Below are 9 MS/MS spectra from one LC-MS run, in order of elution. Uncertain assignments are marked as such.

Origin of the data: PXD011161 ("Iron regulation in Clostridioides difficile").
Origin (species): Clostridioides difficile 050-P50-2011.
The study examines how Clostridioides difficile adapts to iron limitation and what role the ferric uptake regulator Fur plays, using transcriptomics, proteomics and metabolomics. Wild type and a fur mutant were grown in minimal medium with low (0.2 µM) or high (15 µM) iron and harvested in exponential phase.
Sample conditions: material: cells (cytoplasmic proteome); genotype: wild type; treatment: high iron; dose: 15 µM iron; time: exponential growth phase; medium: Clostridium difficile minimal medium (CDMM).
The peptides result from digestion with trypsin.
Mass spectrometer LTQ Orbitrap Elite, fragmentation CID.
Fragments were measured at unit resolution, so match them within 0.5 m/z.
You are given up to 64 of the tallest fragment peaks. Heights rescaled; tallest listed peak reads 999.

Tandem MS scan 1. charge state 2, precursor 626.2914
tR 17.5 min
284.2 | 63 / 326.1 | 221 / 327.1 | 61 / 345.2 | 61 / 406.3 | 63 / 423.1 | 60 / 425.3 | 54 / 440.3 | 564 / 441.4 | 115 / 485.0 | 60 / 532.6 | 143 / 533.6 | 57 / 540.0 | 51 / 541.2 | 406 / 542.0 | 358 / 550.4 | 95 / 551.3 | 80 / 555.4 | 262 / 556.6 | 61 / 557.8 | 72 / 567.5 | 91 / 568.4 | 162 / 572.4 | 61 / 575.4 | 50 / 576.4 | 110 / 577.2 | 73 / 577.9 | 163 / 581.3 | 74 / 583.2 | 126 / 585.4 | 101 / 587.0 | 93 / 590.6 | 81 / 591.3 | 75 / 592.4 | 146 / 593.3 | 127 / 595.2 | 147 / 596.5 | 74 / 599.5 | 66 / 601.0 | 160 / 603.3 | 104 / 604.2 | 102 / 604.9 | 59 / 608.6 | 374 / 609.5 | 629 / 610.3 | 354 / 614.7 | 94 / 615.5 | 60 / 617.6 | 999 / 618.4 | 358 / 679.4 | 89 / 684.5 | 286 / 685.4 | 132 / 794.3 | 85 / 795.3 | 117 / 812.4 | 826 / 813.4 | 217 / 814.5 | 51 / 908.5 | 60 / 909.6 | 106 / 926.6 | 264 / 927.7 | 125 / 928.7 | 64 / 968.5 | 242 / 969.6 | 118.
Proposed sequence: none found

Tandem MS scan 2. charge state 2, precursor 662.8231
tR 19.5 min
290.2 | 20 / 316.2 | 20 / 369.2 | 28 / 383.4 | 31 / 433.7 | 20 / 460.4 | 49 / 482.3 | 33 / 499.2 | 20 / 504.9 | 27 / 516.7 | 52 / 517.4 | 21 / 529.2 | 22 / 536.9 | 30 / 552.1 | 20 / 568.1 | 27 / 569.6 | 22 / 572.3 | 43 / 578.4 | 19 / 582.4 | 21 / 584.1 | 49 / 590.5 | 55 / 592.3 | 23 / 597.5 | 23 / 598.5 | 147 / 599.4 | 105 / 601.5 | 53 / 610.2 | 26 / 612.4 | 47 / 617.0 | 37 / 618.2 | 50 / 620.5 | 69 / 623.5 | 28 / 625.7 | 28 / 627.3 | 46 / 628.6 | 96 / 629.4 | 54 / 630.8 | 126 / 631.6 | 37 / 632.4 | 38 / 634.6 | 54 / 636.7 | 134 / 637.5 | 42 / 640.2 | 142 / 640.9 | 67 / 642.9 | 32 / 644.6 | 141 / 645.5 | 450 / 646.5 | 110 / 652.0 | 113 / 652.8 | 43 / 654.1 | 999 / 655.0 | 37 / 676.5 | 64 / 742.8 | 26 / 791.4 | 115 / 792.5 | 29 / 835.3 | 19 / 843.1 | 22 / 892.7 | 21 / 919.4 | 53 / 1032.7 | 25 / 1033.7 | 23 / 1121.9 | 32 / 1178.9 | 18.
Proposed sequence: EYLKDENSQAK (0.90)
Assignments:
517.4 b4-NH3
598.5 y10^2+
632.4 b5-NH3
654.1 parent-H2O^2+
676.5 y6
791.4 y7
792.5 y7 iso1
919.4 y8
1032.7 y9

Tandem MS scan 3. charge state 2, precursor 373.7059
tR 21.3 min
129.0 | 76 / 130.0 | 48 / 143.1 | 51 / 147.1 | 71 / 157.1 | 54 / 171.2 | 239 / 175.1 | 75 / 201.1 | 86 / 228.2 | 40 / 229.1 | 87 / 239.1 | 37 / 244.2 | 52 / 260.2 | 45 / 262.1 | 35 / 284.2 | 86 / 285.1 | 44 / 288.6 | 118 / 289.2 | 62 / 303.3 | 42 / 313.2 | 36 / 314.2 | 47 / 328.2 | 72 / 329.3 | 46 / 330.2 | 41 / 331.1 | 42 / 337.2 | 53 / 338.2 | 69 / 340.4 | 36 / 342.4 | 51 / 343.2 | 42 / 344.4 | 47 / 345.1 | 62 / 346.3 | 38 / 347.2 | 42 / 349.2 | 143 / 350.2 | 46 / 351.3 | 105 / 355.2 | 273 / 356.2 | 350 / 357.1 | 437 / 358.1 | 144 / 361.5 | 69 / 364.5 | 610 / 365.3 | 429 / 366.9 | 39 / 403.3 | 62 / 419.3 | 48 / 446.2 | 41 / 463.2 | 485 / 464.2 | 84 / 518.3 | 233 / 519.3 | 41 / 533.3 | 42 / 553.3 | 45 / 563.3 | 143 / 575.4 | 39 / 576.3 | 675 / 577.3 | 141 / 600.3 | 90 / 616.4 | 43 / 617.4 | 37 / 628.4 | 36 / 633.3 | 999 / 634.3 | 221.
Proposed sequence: LGINSDK (0.90)
Assignments:
143.1 a2
147.1 y1
171.2 b2
262.1 y2
284.2 b3
331.1 y3-H2O
349.2 y3
350.2 y3 iso1
364.5 parent-H2O^2+
446.2 y4-NH3
463.2 y4
464.2 y4 iso1
576.3 y5
577.3 y5 iso1
600.3 b6
633.3 y6
634.3 y6 iso1

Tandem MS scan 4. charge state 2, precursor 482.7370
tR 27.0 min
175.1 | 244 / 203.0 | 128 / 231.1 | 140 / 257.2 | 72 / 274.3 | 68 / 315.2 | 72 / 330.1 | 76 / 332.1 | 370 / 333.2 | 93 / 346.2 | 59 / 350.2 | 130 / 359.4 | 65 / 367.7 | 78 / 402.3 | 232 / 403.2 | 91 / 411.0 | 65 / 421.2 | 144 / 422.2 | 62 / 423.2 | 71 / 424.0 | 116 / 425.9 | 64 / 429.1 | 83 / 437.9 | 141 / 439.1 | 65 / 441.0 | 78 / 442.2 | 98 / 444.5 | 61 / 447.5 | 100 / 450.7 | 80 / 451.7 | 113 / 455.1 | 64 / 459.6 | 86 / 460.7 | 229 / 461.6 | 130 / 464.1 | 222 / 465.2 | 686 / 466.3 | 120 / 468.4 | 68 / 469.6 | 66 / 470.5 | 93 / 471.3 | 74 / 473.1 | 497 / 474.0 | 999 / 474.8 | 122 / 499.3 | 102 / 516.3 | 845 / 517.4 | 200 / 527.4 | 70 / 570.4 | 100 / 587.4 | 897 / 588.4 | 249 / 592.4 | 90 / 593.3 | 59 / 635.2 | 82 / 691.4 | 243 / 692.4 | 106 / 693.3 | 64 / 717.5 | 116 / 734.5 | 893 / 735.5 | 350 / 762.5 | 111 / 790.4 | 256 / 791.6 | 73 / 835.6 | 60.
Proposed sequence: unidentified

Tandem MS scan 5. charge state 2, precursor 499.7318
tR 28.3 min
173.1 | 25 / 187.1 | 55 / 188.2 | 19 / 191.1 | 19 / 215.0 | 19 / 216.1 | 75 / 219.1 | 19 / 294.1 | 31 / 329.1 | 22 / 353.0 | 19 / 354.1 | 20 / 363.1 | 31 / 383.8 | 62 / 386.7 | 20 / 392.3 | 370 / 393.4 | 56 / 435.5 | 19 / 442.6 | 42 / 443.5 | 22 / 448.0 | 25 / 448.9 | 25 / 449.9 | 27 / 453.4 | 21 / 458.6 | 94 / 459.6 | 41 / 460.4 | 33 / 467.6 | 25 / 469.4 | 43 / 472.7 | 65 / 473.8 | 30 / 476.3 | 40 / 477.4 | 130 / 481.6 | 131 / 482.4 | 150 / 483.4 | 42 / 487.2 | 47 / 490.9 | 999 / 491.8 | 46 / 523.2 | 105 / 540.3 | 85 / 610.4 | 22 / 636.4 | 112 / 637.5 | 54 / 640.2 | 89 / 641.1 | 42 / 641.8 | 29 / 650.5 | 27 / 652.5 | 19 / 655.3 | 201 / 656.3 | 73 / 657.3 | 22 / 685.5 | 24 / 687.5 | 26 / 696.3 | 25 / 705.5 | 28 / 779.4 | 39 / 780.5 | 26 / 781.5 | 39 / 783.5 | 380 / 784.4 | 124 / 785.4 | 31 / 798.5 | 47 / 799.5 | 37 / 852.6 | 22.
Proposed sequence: unassigned

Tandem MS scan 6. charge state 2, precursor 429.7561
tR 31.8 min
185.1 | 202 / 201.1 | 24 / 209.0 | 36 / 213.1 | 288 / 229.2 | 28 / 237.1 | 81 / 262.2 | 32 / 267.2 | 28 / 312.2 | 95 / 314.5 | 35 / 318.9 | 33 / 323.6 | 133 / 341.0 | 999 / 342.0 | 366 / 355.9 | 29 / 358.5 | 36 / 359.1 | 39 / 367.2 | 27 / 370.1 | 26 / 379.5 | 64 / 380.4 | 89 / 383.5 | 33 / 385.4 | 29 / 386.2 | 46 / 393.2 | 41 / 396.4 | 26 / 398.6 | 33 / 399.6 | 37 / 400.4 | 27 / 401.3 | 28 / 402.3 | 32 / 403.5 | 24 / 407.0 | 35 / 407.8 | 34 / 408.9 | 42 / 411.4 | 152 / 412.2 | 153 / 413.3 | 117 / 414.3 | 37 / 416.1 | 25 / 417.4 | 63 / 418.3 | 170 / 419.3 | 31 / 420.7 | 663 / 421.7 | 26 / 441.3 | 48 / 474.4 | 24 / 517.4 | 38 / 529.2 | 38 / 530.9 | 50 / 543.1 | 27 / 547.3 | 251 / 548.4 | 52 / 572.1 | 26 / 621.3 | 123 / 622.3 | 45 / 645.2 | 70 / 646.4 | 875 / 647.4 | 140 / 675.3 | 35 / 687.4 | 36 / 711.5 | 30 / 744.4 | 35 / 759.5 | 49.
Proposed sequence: VLVEGVSR (0.80)
Assignments:
185.1 a2
213.1 b2
262.2 y2
312.2 b3
323.6 y6^2+
380.4 y7^2+
418.3 y4
419.3 y4 iso1
420.7 parent-H2O^2+
441.3 b4
547.3 y5
548.4 y5 iso1
646.4 y6
647.4 y6 iso1
759.5 y7

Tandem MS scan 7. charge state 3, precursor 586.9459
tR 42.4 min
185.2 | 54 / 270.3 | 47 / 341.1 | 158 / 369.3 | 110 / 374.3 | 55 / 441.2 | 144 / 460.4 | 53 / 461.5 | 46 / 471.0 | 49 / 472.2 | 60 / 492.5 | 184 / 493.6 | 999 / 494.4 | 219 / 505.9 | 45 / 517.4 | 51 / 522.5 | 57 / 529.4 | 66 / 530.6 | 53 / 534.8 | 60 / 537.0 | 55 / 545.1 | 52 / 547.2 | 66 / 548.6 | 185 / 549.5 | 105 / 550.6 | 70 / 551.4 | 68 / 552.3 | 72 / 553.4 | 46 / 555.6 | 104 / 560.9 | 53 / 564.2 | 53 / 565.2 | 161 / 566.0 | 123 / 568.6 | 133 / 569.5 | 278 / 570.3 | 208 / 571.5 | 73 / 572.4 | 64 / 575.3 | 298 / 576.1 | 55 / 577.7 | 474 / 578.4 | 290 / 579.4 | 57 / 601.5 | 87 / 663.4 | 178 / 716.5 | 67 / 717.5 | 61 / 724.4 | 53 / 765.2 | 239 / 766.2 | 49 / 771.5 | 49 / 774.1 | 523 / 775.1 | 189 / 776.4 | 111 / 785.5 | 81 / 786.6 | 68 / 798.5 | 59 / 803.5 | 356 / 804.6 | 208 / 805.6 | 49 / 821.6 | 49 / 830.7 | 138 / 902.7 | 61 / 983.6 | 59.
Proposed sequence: no peptide assigned

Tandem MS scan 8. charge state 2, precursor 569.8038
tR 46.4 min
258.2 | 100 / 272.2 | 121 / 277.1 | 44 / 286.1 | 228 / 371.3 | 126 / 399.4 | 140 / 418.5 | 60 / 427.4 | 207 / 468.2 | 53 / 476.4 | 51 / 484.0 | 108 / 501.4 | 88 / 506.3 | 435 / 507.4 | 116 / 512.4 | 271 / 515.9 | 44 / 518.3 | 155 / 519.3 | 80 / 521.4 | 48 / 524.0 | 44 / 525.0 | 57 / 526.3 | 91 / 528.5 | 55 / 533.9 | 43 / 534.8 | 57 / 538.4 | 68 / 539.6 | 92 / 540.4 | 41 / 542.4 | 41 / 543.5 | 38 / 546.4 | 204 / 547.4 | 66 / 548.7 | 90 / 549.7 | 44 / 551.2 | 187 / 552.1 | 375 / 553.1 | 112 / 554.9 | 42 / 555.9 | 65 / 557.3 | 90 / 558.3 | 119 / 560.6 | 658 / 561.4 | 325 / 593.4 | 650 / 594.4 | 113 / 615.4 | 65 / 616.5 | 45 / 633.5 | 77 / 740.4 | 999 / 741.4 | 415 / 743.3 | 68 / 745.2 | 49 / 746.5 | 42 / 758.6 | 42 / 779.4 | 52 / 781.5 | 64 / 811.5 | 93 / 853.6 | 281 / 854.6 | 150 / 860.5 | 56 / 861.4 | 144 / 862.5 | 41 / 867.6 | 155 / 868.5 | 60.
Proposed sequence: none found

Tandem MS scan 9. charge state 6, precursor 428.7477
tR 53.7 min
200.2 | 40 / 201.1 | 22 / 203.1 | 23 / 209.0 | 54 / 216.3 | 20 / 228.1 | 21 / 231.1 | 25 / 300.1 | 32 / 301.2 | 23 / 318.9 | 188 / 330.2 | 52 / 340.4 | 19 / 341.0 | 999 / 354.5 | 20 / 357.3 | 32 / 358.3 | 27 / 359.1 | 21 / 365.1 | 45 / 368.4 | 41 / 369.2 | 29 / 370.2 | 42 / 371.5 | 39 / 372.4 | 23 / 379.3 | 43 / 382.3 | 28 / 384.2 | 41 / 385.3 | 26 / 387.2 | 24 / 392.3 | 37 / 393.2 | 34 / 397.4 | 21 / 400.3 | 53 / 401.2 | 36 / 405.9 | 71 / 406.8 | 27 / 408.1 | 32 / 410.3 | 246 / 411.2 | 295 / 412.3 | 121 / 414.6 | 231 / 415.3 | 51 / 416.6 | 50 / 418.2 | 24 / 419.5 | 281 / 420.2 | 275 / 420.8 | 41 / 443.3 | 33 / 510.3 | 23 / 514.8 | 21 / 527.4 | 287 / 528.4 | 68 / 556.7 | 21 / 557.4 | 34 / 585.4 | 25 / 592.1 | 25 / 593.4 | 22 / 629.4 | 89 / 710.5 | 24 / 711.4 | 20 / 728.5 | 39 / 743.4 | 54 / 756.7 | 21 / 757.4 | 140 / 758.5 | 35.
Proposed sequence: unidentified